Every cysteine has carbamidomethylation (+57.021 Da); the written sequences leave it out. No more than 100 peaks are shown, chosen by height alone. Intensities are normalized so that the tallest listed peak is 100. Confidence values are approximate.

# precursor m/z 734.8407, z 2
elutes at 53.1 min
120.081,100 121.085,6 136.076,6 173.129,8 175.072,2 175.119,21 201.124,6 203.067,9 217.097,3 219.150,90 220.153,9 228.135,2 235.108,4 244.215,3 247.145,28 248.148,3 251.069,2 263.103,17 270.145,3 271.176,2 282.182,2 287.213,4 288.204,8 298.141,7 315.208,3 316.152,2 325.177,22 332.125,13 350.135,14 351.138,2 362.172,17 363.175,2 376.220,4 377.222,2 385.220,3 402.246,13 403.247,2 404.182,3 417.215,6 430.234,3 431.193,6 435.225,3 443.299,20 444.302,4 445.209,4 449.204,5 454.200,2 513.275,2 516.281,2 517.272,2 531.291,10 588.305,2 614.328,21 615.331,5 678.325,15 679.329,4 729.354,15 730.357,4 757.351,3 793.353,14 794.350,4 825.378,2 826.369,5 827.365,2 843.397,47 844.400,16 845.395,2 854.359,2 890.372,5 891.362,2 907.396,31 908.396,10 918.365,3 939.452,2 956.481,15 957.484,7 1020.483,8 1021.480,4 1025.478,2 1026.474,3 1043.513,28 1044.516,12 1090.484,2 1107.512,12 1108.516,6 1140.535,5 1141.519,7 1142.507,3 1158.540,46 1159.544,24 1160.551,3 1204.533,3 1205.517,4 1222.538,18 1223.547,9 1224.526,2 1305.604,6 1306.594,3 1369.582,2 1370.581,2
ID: VFDSLNDM(ox)ENLR (prob. 99%)
Modifications: oxidation on M8
Chemical formula: C61H97N17O23S
Theoretical neutral mass: 1467.6664 Da
Precursor error: +0.3 ppm
Matched intensity: 84%
From protein: Pyruvate carboxylase (PTSG_12562, F2UEH3)
Species: Salpingoeca rosetta
Order not fixed by the main ion series: V1-F2
Assignments: 175.119 = y1+ +R | 288.204 = y2+ +L | 402.246 = y3+ +N | 531.291 = y4+ +E | 678.325 = y5+ +M(ox) | 793.353 = y6+ +D | 907.396 = y7+ +N | 454.200 = y7++ | 1020.483 = y8+ +L | 1107.512 = y9+ +S | 1222.538 = y10+ +D | 247.145 = b2+ +VF | 362.172 = b3+ +D | 449.204 = b4+ +S | 271.176 = y2-NH3+ | 385.220 = y3-NH3+ | 513.275 = y4-H2O+ | 614.328 = y5-CH4SO+ | 729.354 = y6-CH4SO+ | 843.397 = y7-CH4SO+ | 890.372 = y7-NH3+ | 956.481 = y8-CH4SO+ | 1043.513 = y9-CH4SO+ | 1090.484 = y9-NH3+ | 1158.540 = y10-CH4SO+ | 1204.533 = y10-H2O+ | 1205.517 = y10-NH3+ | 1305.604 = y11-CH4SO+ | 431.193 = b4-H2O+ | 219.150 = a2+ | 173.129 = int SL-CO | 175.072 = int DS-CO | 201.124 = int SL | 203.067 = int DS | 228.135 = int LN | 235.108 = int FD-CO | 263.103 = int FD | 298.141 = int DSL-H2O | 316.152 = int DSL | 332.125 = int FDS-H2O | 350.135 = int FDS | 120.081 = F immonium | 121.085 = F immonium isotope | 220.153 = a2+ isotope | 248.148 = b2+ isotope | 351.138 = int FDS isotope | 363.175 = b3+ isotope | 403.247 = y3+ isotope | 615.331 = y5-CH4SO+ isotope | 679.329 = y5+ isotope | 730.357 = y6-CH4SO+ isotope | 794.350 = y6+ isotope | 844.400 = y7-CH4SO+ isotope | 908.396 = y7+ isotope | 957.484 = y8-CH4SO+ isotope | 1021.480 = y8+ isotope | 1044.516 = y9-CH4SO+ isotope | 1108.516 = y9+ isotope | 1159.544 = y10-CH4SO+ isotope | 1160.551 = y10-CH4SO+ 2nd isotope | 1223.547 = y10+ isotope

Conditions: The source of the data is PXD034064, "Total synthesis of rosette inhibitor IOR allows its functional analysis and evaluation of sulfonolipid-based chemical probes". The protease used was trypsin.